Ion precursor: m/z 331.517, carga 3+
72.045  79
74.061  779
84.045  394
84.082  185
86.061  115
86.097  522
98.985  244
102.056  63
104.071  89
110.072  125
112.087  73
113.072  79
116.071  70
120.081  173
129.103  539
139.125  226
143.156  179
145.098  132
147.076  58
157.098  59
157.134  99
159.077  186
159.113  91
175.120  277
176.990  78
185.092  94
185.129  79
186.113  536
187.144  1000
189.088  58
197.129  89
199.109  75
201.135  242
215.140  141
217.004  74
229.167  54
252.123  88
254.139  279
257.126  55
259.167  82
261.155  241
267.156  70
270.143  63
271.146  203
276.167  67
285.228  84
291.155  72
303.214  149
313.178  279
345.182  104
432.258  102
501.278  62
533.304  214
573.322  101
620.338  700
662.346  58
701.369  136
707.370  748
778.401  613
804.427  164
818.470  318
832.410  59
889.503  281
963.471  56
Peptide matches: {"TLASSTEKR": 0.99}
Chemical formula: C40H73N13O16 | Calculated mass: 991.5298 Da | Intensity explained: 52% | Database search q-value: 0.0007 | From protein: Nuclear receptor coactivator 1 (NCOA1, Q15788) | Residues: 26-34 | Species: Homo sapiens | Observed mass: 991.529 Da | Stretches of unproven order: T1-L2
Peak annotations:
- 175.120: y1
- 303.214: y2
- 432.258: y3
- 533.304: y4
- 267.156: y4 2+
- 620.338: y5
- 707.370: y6
- 778.401: y7
- 215.140: b2
- 345.182: y6-H2O 2+
- 197.129: b2-H2O
- 74.061: a1
- 187.144: a2
- 157.134: internal-LA-CO
- 159.077: internal-AS
- 185.129: internal-LA
- 189.088: internal-ST
- 84.045: Imm-E-H2O
- 84.082: Imm-K-NH3
- 86.097: Imm-L/I
- 102.056: Imm-E
- 112.087: Imm-R-NH3

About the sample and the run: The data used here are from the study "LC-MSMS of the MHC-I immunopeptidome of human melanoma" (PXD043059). The analysed material came from Homo sapiens. Sample details: extract: MHC class I immunoprecipitated peptides. No protease was used to prepare these peptides. The instrument was orbitrap.